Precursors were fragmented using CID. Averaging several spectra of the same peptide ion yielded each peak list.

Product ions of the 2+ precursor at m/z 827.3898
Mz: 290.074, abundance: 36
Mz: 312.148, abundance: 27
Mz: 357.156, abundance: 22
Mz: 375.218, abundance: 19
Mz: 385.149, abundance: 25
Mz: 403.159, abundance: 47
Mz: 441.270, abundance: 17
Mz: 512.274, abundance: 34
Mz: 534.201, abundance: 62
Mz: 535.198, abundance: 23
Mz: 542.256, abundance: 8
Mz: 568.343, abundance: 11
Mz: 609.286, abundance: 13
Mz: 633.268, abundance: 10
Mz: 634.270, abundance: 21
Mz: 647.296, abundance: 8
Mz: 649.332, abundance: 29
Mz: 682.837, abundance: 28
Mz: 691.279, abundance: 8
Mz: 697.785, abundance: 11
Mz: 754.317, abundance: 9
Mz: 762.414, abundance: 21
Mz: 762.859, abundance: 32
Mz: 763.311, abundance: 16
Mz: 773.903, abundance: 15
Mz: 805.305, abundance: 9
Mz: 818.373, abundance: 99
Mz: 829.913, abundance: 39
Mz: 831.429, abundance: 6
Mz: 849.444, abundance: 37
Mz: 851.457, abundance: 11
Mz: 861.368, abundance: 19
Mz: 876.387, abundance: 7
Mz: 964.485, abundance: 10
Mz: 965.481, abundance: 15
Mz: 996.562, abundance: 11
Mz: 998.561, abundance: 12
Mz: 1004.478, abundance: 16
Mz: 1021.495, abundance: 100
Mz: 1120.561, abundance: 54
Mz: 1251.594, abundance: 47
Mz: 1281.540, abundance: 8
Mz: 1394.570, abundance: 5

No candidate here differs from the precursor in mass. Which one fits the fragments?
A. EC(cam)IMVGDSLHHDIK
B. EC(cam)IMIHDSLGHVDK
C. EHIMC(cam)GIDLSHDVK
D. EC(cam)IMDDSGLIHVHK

The answer is A, EC(cam)IMVGDSLHHDIK. The b and y ions that match come to 19 for A, 9 for B, 3 for C and 8 for D.

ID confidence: 99%
Peak annotations:
375.218: y_3+
512.274: y_4+
649.332: y_5+
762.414: y_6+
849.444: y_7+
964.485: y_8+
1021.495: y_9+
1120.561: y_10+
1251.594: y_11+
682.837: y_12++
762.859: y_13++
290.074: b_2+
403.159: b_3+
534.201: b_4+
633.268: b_5+
805.305: b_7+
1394.570: b_12+
697.785: b_12++
754.317: b_13++
831.429: y_7-H2O+
1004.478: y_9-NH3+
385.149: b_3-H2O+
818.373: precursor-H2O++
535.198: b_4+ isotope